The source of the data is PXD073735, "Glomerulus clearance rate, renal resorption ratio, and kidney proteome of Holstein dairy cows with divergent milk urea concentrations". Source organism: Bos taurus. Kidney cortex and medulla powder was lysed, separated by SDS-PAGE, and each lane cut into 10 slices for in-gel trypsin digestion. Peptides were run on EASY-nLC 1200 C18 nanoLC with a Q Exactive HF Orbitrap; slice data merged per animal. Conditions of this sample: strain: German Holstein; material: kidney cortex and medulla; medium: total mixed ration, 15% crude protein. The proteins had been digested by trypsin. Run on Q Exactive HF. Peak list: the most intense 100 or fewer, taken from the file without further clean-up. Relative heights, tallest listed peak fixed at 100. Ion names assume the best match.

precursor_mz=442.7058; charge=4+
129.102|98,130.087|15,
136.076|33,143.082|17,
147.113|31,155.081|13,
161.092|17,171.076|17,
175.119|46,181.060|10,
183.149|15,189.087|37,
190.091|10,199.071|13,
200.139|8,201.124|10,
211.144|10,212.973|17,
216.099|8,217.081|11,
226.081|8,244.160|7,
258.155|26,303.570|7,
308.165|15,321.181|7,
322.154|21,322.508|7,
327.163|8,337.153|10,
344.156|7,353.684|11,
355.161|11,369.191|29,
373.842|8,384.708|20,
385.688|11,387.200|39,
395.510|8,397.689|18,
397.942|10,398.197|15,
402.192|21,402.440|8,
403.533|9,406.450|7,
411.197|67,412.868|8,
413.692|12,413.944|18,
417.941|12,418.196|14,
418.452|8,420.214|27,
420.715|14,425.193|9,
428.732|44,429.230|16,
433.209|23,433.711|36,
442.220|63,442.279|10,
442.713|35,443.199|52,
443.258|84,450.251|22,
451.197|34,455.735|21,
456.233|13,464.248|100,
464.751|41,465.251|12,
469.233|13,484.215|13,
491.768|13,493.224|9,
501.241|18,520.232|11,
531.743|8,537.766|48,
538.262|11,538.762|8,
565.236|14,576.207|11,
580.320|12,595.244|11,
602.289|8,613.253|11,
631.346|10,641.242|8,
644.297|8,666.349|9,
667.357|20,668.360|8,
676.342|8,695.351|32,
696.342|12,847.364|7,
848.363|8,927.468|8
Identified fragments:
mz,ion
175.119,y1 +R
322.154,y2 +M(+15.99)
451.197,y3 +E
565.236,y4 +N
428.732,b7^2+
464.248,b8^2+ +A
537.766,b9^2+ +M(+15.99)
602.289,b10^2+ +E
258.155,y2-64
387.200,y3-64
501.241,y4-64
211.144,b2-17
469.233,b4-17
420.214,b7-17^2+
455.735,b8-17^2+
420.715,b7-17^2+ iso1
429.230,b7^2+ iso1
456.233,b8-17^2+ iso1
464.751,b8^2+ iso1
465.251,b8^2+ iso2
Candidates:
1. KVEEVRDAM(+15.99)ENEM(+15.99)R (prob. 99%)
Modified residues: oxidation on M9 and oxidation on M13
Intensity explained: 29%
Cleavages seen: 7 of 13
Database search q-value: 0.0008
Protein match: MICOS complex subunit MIC60 (IMMT, F1MXX0)
Residues the ladder does not order: K1-D7